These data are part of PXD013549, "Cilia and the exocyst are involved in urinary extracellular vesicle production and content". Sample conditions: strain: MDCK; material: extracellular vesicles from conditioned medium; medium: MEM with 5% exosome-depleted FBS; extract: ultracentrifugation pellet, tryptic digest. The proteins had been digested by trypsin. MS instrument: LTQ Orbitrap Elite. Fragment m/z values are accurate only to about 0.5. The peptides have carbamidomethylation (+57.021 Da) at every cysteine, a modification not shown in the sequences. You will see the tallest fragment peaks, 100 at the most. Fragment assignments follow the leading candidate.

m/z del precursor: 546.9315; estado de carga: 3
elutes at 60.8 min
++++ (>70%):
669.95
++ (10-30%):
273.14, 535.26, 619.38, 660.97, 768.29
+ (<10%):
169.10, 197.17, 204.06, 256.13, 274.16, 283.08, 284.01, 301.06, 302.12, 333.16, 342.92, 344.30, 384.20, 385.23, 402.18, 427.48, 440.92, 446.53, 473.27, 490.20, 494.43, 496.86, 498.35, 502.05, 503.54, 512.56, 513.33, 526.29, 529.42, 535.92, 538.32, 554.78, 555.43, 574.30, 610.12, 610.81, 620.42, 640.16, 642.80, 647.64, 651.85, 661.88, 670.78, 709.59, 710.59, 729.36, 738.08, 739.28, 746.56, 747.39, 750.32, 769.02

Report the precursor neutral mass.
The expression (m/z − 1.00728) × 3 evaluates to 1637.773 Da.

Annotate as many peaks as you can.
204.06 = y2, 574.30 = y6, 473.27 = y9^2, 554.78 = y10^2, 619.38 = y11^2, 669.95 = y12^2, 301.06 = b2, 660.97 = y12-H2O^2, 283.08 = b2-H2O, 284.01 = b2-NH3, 273.14 = a2

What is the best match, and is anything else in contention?
NWTEYKDQGAIEGK (0.99)

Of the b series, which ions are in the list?
b2.

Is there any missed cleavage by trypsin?
1, located after K6.